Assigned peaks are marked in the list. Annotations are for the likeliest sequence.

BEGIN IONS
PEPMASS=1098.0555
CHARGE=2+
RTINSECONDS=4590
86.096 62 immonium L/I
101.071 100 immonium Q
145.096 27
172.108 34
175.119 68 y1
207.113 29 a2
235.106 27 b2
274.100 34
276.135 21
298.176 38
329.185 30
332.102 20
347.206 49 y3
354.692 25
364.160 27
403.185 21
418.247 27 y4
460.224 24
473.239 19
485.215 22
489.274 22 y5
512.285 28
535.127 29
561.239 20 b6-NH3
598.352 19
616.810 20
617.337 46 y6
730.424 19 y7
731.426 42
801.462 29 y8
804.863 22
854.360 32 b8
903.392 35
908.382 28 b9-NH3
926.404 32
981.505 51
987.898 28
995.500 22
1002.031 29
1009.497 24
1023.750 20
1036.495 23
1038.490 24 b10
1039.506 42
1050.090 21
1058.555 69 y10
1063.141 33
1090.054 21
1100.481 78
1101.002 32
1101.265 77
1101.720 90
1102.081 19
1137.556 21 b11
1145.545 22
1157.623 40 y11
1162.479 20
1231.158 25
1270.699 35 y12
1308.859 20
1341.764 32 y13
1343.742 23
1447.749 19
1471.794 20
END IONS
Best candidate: SFQASGFEAIVEQALQAAATR
Confidence: 99%
Other possibilities: none
Modified residues: none; Molecular formula: C96H151N27O32; Calculated monoisotopic mass: 2194.1018 Da; Precursor error: -2.5 ppm; Bonds covered: 12 of 20; Species: Pseudomonas putida; Order not shown by the fragments: S1-F2, Q3-E8, E12-Q13, A19-T20

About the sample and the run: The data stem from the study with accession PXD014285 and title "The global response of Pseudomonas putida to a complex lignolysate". Material from Pseudomonas putida KT2440 was analysed. Recorded for this sample: strain: KT2440; material: cell pellet; time: 10 hours. For digestion, trypsin was used. MS used: 6550 iFunnel Q-TOF LC/MS.